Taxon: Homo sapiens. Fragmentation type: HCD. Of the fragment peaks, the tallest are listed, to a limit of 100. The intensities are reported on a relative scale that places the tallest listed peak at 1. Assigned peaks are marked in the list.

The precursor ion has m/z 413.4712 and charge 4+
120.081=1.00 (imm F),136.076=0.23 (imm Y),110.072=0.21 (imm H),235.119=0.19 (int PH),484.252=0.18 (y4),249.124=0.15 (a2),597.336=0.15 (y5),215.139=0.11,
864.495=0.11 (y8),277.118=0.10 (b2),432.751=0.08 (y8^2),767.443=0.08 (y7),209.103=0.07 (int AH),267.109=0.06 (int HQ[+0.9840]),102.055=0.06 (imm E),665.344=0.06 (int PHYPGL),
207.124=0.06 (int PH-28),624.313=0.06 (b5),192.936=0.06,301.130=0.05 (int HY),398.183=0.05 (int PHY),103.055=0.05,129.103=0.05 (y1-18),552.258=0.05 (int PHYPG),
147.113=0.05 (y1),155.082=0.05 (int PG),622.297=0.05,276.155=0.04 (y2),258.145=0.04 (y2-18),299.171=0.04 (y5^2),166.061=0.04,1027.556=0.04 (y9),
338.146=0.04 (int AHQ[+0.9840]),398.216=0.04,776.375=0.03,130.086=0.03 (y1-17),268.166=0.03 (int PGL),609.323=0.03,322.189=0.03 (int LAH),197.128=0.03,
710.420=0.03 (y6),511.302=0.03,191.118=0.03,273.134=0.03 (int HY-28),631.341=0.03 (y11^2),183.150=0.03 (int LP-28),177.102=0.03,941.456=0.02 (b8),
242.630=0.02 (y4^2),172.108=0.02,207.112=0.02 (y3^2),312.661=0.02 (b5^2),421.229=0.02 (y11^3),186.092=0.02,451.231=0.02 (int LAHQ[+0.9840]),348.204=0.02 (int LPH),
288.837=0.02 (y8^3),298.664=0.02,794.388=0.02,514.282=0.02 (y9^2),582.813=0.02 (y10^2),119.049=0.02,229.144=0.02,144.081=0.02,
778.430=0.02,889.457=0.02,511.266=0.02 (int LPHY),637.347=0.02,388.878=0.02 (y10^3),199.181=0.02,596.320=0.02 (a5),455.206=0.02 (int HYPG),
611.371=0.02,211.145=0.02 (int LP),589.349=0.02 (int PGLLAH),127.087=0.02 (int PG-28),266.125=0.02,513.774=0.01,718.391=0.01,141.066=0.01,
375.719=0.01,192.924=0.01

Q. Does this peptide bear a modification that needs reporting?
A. Yes, the peptide has deamidation on Q13.

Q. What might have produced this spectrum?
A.
1) FELPHYPGLLAHQ[+0.9840]K | 99%

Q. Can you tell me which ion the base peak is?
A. m/z 120.081 is imm F: the immonium ion of phenylalanine.

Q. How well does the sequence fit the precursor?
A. Since the calculated m/z is 413.4714, the error works out to -0.5 ppm.

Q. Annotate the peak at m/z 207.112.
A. At m/z 207.112: y3^2, corresponding to the last 3 residues (HQK), charge 2+.

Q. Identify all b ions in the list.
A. b2, b5 and b8.